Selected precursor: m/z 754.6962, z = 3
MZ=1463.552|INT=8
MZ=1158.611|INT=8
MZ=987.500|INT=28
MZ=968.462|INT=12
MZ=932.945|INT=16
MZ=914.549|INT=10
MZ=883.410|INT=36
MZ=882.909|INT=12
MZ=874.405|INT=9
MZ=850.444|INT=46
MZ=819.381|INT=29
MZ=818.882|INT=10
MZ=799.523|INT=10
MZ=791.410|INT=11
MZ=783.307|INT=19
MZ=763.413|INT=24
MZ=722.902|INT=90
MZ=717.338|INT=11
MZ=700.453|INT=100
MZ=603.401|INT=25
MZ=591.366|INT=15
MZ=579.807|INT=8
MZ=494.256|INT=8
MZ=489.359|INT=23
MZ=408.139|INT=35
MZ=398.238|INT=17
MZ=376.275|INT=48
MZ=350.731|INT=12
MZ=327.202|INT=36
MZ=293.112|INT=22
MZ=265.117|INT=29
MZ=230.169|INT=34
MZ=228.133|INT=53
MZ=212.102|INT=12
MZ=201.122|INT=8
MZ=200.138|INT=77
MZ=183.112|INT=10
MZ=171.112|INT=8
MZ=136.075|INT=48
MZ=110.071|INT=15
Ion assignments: 110.071 H immonium | 136.075 Y immonium | 230.169 intact tag | 265.117 a2 | 293.112 b2 | 350.731 y4++ | 376.275 y1 | 408.139 b3 | 489.359 y2 | 603.401 y3 | 700.453 y4 | 791.410 y12++ | 799.523 y5 | 914.549 y6 | 1463.552 b12
ID: YEDIC[Carbamidomethyl]PSTHNMDVPNIK[TMT6plex]
Posterior probability: 99%
Chemical formula: C94[13C]4H153N24[15N]O32S2
Monoisotopic mass: 2261.0659 Da
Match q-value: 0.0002

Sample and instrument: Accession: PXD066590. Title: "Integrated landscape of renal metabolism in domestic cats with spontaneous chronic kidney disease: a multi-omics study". The analysed material came from Felis catus. Enzyme: trypsin. Source instrument: Orbitrap Fusion Lumos.